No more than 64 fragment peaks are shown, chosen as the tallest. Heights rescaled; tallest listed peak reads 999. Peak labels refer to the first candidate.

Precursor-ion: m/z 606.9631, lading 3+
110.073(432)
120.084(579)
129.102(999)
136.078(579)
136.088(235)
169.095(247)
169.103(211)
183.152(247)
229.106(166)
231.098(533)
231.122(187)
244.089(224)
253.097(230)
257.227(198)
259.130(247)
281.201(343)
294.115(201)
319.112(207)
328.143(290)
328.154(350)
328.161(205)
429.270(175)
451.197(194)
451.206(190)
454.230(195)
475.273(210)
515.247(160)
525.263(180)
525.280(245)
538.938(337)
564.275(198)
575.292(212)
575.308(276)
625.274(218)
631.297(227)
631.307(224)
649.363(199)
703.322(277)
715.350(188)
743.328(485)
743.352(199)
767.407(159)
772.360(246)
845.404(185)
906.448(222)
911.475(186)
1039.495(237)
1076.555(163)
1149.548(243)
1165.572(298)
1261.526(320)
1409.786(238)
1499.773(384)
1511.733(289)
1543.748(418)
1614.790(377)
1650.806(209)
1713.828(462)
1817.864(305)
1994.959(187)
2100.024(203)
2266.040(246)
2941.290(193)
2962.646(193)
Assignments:
* 906.448 = y8
* 1076.555 = y10
* 1650.806 = y15
* 169.095 = b2
* 525.263 = b5
* 743.328 = b7
* 1543.748 = b14
* 772.360 = b14++
* 1614.790 = b15
* 1713.828 = b16
* 703.322 = y13-H2O++
* 454.230 = PLNE internal
* 110.073 = immonium H
Best candidate: APLNEAM(ox)AVLQHHDAVS (0.90)
Modified residues: oxidation on M7
Molecular formula: C77H123N23O26S
Precursor mass error: -3.1 ppm
Intensity explained: 22%
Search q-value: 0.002
Organism: Homo sapiens
Neutral mass: 1817.867 Da
Order taken from the database: A1-P2, L3-E5, A6-M7, A8-V9, L10-D14

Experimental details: The sample is from Homo sapiens. Recorded for this sample: run type: fraction series; strain: IHW09072; material: HLA-homozygous B lymphoblastoid cells; medium: RPMI with 15% fetal bovine serum and sodium pyruvate; extract: HLA-DQ-bound peptides (SPVL3 antibody affinity eluate); fraction: RP-HPLC fraction 23. The analysis was done without digesting the sample with a protease. Spectra from TripleTOF 5600.